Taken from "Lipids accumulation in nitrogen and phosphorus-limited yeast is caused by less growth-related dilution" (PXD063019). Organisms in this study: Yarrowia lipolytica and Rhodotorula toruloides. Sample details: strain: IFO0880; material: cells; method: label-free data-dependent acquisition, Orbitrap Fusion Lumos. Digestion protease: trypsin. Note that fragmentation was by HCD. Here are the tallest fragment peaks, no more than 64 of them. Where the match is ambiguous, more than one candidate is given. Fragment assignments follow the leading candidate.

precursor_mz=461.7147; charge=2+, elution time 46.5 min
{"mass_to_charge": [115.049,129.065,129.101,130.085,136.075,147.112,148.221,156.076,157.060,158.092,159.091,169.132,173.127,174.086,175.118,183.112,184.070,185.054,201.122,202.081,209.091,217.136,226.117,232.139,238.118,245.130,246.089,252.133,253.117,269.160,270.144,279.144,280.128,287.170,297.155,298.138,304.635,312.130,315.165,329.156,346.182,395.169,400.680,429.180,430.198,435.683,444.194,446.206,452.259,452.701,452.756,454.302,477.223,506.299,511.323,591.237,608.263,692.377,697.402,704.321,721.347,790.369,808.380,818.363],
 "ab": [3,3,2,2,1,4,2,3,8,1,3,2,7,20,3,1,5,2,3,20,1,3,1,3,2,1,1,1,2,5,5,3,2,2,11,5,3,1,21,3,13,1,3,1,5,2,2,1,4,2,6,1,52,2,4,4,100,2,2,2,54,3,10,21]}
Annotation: 175.118 -> y1, 232.139 -> y2, 346.182 -> y3, 477.223 -> y4, 608.263 -> y5, 304.635 -> y5 2+, 721.347 -> y6, 808.380 -> y7, 202.081 -> b2, 315.165 -> b3, 446.206 -> b4, 158.092 -> y1-NH3, 329.156 -> y3-NH3, 591.237 -> y5-NH3, 704.321 -> y6-NH3, 790.369 -> y7-H2O, 184.070 -> b2-H2O, 185.054 -> b2-NH3, 297.155 -> b3-H2O, 298.138 -> b3-NH3, 429.180 -> b4-NH3, 174.086 -> a2, 287.170 -> a3, 173.127 -> internal-SL-CO, 183.112 -> internal-SL-H2O, 201.122 -> internal-SL, 217.136 -> internal-LM-CO, 245.130 -> internal-LM, 246.089 -> internal-MN
Candidates, best first:
1. NSLMMNGR | confident
Modified residues: none; Monoisotopic mass: 921.4161 Da; Bonds covered: 7 of 7; Observed mass: 921.415 Da